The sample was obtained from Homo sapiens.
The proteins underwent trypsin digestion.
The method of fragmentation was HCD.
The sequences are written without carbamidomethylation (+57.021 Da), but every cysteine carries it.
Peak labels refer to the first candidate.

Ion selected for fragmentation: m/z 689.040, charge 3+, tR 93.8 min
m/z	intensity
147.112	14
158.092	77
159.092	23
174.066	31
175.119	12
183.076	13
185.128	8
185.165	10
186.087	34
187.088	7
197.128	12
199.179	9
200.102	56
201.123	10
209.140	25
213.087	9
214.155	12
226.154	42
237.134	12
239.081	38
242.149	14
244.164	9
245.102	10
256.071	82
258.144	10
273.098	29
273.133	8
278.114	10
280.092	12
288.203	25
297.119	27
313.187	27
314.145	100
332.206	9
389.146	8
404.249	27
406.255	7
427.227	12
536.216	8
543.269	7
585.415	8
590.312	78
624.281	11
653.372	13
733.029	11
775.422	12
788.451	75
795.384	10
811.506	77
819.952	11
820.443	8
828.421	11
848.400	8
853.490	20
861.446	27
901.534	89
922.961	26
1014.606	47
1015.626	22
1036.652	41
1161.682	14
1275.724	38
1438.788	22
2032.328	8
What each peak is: y1 147.112, y3 404.249, y5 590.312, y7 788.451, y8 901.534, y10 1161.682, y11 1275.724, y12 1438.788, b2 186.087, b3 314.145, b4 427.227, y2-18 258.144, b3-17 297.119, a2 158.092, int. LA 185.128, int. AQ 200.102, int. QL-28 214.155, int. QL 242.149, int. YN 278.114, int. AQL 313.187
Matches:
- NAQLAQYNFILVVGEKEK as its M+1 isotope, 0.55
- NAQLAQ[Deamidated]YNFILVVGEKEK, 0.35